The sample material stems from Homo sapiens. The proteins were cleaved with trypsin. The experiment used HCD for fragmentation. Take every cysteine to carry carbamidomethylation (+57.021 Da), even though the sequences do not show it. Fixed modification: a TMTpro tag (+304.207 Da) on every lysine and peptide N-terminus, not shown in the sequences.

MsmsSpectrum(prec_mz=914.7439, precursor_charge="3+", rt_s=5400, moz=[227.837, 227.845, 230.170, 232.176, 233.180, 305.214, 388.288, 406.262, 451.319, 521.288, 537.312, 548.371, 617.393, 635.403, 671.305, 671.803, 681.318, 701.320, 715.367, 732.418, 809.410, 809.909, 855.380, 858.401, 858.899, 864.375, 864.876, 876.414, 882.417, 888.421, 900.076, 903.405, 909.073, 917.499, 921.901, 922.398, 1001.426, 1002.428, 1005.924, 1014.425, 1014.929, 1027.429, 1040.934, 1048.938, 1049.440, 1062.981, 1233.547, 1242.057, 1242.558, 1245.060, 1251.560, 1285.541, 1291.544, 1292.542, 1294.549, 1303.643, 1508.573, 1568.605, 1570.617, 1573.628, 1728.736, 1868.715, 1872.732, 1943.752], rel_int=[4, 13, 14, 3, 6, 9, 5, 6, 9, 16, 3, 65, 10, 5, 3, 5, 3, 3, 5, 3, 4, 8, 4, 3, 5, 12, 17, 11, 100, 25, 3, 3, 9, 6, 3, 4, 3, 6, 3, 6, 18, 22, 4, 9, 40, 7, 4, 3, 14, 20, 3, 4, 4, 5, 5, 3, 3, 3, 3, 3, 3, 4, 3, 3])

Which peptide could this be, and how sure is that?
1. TDCSSGDASRPSSDNADS(ph)PK: confident, 99%

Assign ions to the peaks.
- intact tag, 305.214
- b1, 406.262
- y1, 451.319
- b2, 521.288
- y2, 548.371
- y3-H3PO4, 617.393
- b10 2+, 671.305
- b3, 681.318
- y10 2+, 701.320
- y3, 715.367
- y4-H3PO4, 732.418
- y13-H3PO4 2+, 809.410
- y13-H3PO4 2+ 13C, 809.909
- b5, 855.380
- y13 2+, 858.401
- y13 2+ 13C, 858.899
- b14 2+, 864.375
- b14 2+ 13C, 864.876
- p-NH3 3+, 909.073
- y6-H3PO4, 917.499
- b17-NH3 2+, 1005.924
- b17 2+, 1014.425
- b7, 1027.429
- b18-H3PO4 2+, 1048.938
- y10-H3PO4, 1303.643

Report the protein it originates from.
Rho guanine nucleotide exchange factor 12 (ARHGEF12, Q9NZN5), residues 292 to 311.

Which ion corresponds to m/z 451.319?
m/z 451.319, ion y1, the last residue (K), charge 1+.

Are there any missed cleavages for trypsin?
None were missed.

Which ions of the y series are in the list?
y1, y2, y3, y10 and y13.